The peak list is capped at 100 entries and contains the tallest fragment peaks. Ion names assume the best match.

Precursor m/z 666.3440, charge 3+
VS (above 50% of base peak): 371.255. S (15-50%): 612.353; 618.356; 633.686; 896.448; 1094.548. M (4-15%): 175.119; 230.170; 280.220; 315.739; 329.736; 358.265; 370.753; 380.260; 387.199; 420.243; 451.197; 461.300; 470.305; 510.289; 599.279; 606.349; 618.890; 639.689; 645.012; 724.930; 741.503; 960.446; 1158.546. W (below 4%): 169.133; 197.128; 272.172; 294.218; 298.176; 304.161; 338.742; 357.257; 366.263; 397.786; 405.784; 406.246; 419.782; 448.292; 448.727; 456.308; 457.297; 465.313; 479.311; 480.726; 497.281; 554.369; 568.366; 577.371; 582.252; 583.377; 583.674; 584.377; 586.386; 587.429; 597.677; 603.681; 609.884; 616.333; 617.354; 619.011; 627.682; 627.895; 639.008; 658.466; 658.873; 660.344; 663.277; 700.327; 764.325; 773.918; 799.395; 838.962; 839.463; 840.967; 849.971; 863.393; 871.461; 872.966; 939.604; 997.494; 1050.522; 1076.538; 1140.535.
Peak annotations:
169.133	int PV-CO
175.119	y1
197.128	int PV
230.170	cleaved tag
294.218	b1 2+
298.176	int TPV
304.161	y2
329.736	b2 2+
371.255	b3-H3PO4 2+
387.199	y3-CH4SO
419.782	b4-H3PO4 2+
420.243	b3 2+
448.727	y8-CH4SO 2+
451.197	y3
470.305	b5-H3PO4 2+
480.726	y8 2+
510.289	b5-H2O 2+
568.366	b7-H3PO4 2+
587.429	b1
599.279	y5-CH4SO
617.354	b7 2+
618.890	b8-H3PO4 2+
633.686	parent-H3PO4 3+
645.012	parent-CH4SO 3+
658.466	b2
658.873	b8-H2O 2+
660.344	parent-H2O 3+
663.277	y5
700.327	y6-CH4SO
724.930	b10-H3PO4 2+
741.503	b3-H3PO4
764.325	y6
773.918	b10 2+
799.395	y7-CH4SO
863.393	y7
896.448	y8-CH4SO
939.604	b5-H3PO4
960.446	y8
997.494	y9-CH4SO
1094.548	y10-CH4SO
1140.535	y10-H2O
1158.546	y10
Proposed sequence: [TMT6plex]-K[TMT6plex]AT[Phospho]PTPVTPDM[Oxidation]ER, 99%
Elemental formula: C77[13C]8H144N19[15N]2O29PS
Monoisotopic mass: 1996.0106 Da
Precursor mass error: -0.2 ppm
Intensity explained: 64%
Bonds covered: 10 of 12
From protein: Nebulin (Neb, A0A571BF58)
Protein's organism: Mus musculus
Observed mass: 1996.010 Da

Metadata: Taxonomy: Mus musculus. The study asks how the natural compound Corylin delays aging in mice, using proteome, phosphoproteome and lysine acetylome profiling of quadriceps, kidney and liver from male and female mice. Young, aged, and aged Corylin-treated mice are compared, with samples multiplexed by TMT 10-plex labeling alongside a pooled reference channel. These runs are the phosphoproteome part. Digestion enzyme: trypsin. Instrument of acquisition: Orbitrap Fusion Lumos.